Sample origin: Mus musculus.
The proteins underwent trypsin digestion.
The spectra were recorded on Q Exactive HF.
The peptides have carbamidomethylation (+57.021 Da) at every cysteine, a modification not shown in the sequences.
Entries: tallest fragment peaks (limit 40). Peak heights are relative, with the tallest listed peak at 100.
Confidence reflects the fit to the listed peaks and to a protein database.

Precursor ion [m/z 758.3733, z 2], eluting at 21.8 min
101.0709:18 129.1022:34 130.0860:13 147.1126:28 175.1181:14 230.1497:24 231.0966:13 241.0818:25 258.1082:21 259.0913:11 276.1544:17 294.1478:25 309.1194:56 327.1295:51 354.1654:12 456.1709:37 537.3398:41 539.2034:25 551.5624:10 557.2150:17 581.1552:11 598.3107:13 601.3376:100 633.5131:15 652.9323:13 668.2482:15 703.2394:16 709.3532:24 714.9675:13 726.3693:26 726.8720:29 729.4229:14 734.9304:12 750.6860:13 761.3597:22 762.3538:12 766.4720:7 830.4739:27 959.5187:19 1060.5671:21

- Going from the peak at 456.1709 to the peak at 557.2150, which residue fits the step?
  Taking the difference yields 101.0441, in agreement with threonine (T), residue mass 101.0477.

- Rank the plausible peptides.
  1. [Gln->pyro-Glu]-QSQETETKPPIM[Oxidation]K	almost certain

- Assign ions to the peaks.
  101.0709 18 imm(Q)
129.1022 34 y1-H2O
130.0860 13 y1-NH3
147.1126 28 y1
175.1181 14 ?
230.1497 24 y2-CH4SO
231.0966 13 ET internal
241.0818 25 ?
258.1082 21 QE internal
259.0913 11 ?
276.1544 17 ?
294.1478 25 y2
309.1194 56 b3-H2O
327.1295 51 b3
354.1654 12 ?
456.1709 37 b4
537.3398 41 y5-CH4SO
539.2034 25 b5-H2O
551.5624 10 ?
557.2150 17 b5
581.1552 11 ?
598.3107 13 ?
601.3376 100 y5
633.5131 15 ?
652.9323 13 ?
668.2482 15 b6-H2O
703.2394 16 ?
709.3532 24 ?
714.9675 13 ?
726.3693 26 parent-CH4SO++
726.8720 29 parent-CH4SO++ 13C
729.4229 14 y6
734.9304 12 ?
750.6860 13 ?
761.3597 22 ?
762.3538 12 ?
766.4720 7 ?
830.4739 27 y7
959.5187 19 y8
1060.5671 21 y9